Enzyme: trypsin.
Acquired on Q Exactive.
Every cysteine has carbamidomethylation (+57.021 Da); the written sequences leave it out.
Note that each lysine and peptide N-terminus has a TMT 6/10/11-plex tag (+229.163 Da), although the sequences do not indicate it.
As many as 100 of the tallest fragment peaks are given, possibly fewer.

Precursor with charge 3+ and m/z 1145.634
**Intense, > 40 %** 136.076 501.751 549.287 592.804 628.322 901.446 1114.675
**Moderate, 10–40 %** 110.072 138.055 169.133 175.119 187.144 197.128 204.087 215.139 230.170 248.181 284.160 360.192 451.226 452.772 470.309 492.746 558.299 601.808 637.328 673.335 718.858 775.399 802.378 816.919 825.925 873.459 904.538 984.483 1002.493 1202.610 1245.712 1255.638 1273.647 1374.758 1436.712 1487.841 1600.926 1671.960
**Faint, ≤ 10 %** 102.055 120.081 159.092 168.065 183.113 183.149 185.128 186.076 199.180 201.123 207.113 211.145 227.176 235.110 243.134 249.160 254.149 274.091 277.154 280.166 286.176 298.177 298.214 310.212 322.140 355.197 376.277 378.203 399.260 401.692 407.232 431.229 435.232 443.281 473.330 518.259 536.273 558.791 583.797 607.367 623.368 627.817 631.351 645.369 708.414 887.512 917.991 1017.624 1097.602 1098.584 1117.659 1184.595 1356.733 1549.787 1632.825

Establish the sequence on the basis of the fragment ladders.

The precursor is at m/z 1145.634, its charge is 3+, and its neutral mass is 3433.880 Da.

y series (read from the C-terminus; start 19.018, water plus a proton):
y1 175.119: +156.101 = R
y 470.309: +295.190 = an open gap
y 607.367: +137.058 = H
y 708.414: +101.047 = T
y 904.538: +196.124 = a mass that would fit P + V
y 1017.624: +113.086 = L/I
y 1114.675: +97.051 = P
y 1245.712: +131.037 = M
y 1374.758: +129.046 = E
y 1487.841: +113.083 = L/I
y 1600.926: +113.085 = L/I
y 1671.960: +71.034 = A
What is left from the last y ion to MH+: 1762.93 = an open gap

b ions, from the N-terminus, starting at a proton (1.007):
b 443.281: +442.274 = a mass that would fit G + R, or N + V, after taking off the terminal +229.16
b 673.335: +230.054 = a gap consistent with D + D
b 802.378: +129.043 = E
b 901.446: +99.068 = V
b 1002.493: +101.047 = T
b 1202.610: +200.117 = a mass that would fit L/I + S, or T + V
b 1273.647: +71.037 = A
b 1436.712: +163.065 = Y
b 1549.787: +113.075 = L/I

b 1549.787 plus y 1671.960 differs from the neutral mass plus two protons by 214.15 = a mass that would fit L/I + T

What the steps support is <gap 442.274><gap 230.054>EVT<gap 200.117>AYL<gap 214.15>ALLEMPL<gap 196.124>TH<gap 295.190>R; they leave the rest open. Mass does not tell L from I, so L stands for either.

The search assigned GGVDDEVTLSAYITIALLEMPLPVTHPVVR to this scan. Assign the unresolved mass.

Gap 442.274 -> (tmt)-GGV (442.274)
Gap 230.054 -> DD (230.054)
Gap 200.117 -> LS (200.116)
Gap 214.15 -> TI (214.132)
Gap 196.124 -> PV (196.121)
Gap 295.190 -> PVV (295.190)
Total: 3433.873 Da calculated, 3433.880 Da from the precursor.

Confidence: high, 99%
Identified fragments: y1 175.119 | y4 470.309 | y5 607.367 | y6 708.414 | y8 904.538 | y8²⁺ 452.772 | y9 1017.624 | y10 1114.675 | y11 1245.712 | y12 1374.758 | y13 1487.841 | y14 1600.926 | y15 1671.960 | b3 443.281 | b5 673.335 | b6 802.378 | b7 901.446 | b8 1002.493 | b10 1202.610 | b11 1273.647 | b12 1436.712 | b13 1549.787 | y8-NH3 887.512 | b8-H2O 984.483 | b10-H2O 1184.595 | b11-H2O 1255.638 | b14-H2O 1632.825 | internal-PV-CO 169.133 | internal-VT-H2O 183.113 | internal-PL-CO 183.149 | internal-IA 185.128 | internal-TL-CO 187.144 | internal-PV 197.128 | internal-LL-CO 199.180 | internal-VT 201.123 | internal-AY-CO 207.113 | internal-PL 211.145 | internal-TL 215.139 | internal-LL 227.176 | internal-AY 235.110 | internal-LE 243.134 | internal-YI-CO 249.160 | internal-YI 277.154 | internal-PVT-H2O 280.166 | internal-TIA 286.176 | internal-PVT 298.177 | internal-IAL 298.214 | internal-LPV 310.212 | internal-SAY 322.140 | internal-YIT-H2O 360.192 | internal-YIT 378.203 | internal-ITIA 399.260 | internal-PVTH 435.232 | internal-PLPVTH 645.369 | imm. E 102.055 | imm. H 110.072 | imm. Y 136.076 | whole tag 230.170